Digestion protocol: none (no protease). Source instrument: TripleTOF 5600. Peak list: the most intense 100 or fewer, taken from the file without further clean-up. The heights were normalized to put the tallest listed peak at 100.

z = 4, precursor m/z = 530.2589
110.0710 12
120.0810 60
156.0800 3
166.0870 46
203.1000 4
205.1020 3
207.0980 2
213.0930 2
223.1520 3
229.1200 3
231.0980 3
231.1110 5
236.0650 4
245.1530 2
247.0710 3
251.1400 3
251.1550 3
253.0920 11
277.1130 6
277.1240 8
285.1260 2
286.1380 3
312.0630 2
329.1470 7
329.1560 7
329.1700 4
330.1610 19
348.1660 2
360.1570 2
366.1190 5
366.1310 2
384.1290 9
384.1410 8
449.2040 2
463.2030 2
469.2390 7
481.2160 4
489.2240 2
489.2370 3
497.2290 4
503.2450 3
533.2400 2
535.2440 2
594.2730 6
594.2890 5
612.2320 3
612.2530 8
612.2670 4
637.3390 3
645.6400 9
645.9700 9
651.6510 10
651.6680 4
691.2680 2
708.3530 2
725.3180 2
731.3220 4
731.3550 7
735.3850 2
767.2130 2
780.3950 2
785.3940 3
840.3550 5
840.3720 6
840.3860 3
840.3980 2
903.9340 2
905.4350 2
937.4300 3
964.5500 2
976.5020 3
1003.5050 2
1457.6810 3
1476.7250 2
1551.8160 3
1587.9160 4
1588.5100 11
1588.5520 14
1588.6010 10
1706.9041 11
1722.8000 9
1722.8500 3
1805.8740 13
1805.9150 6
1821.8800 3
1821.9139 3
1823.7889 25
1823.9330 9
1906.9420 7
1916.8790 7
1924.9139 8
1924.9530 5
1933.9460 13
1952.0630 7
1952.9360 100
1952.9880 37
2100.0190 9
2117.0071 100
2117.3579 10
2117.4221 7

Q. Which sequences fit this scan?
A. MDHLDIDHNKKIDFTEF, 99%

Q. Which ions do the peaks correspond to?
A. 1952.9360 b16, 120.0810 immonium F, 166.0870 y1, 1805.8740 b15-18, 110.0710 immonium H, 651.6510 b16(3+), 1823.9330 b15, 384.1290 b3, 612.2530 b5, 277.1130 y2-18, 366.1190 b3-18, 1924.9530 a16, 840.3550 b7, 497.2290 b4, 481.2160 int DHLD, 1722.8500 b14, 247.0710 b2, 489.2240 b8(2+), 725.3180 b6, 903.9340 b15-17(2+)